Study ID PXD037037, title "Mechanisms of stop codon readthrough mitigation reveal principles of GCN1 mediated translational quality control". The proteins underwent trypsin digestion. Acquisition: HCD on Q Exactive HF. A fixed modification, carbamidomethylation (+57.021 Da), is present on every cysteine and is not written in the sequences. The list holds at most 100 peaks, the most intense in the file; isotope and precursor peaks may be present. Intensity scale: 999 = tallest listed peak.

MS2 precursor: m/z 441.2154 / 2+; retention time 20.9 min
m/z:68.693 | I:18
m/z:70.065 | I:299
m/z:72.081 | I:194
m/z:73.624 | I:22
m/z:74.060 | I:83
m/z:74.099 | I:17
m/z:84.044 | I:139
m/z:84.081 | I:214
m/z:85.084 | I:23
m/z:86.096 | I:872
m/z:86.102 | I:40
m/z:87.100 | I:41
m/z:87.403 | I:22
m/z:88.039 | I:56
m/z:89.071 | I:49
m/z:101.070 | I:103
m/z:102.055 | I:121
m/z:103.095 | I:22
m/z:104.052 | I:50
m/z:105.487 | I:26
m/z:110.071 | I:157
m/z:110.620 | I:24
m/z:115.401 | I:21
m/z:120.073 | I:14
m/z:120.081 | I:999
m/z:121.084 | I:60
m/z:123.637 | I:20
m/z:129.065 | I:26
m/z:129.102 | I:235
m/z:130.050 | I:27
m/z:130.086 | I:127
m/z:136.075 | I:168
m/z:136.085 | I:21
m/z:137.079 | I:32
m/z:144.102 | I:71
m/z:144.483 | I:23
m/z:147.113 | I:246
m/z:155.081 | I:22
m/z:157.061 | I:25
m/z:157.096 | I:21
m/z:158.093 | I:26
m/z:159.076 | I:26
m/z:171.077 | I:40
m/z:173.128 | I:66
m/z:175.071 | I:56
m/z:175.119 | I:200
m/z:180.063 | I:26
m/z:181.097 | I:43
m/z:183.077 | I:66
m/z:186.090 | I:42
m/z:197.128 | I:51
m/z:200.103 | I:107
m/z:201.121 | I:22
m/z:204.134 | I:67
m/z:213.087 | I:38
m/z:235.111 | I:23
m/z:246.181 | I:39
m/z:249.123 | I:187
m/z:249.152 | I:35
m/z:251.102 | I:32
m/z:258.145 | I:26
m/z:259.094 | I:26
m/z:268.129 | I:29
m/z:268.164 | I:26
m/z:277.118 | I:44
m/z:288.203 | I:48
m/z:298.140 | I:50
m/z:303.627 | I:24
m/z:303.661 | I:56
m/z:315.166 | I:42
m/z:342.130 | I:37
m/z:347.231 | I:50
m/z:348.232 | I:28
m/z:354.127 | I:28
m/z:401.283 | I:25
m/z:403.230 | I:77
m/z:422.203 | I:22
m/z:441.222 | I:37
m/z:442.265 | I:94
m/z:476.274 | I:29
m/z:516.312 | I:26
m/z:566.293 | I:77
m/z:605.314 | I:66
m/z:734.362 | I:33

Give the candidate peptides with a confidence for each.
FEEETVK [0.99]

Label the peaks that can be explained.
* 147.113 = y1
* 246.181 = y2
* 347.231 = y3
* 476.274 = y4
* 605.314 = y5
* 734.362 = y6
* 277.118 = b2
* 129.102 = y1-H2O
* 130.086 = y1-NH3
* 249.123 = a2
* 72.081 = imm(V)
* 74.060 = imm(T)
* 84.044 = imm(E-H2O)
* 84.081 = imm(K-NH3)
* 102.055 = imm(E)
* 120.081 = imm(F)
* 85.084 = imm(K-NH3) 13C
* 121.084 = imm(F) 13C

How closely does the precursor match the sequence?
m/z (calc) = 441.2162; error = -1.8 ppm.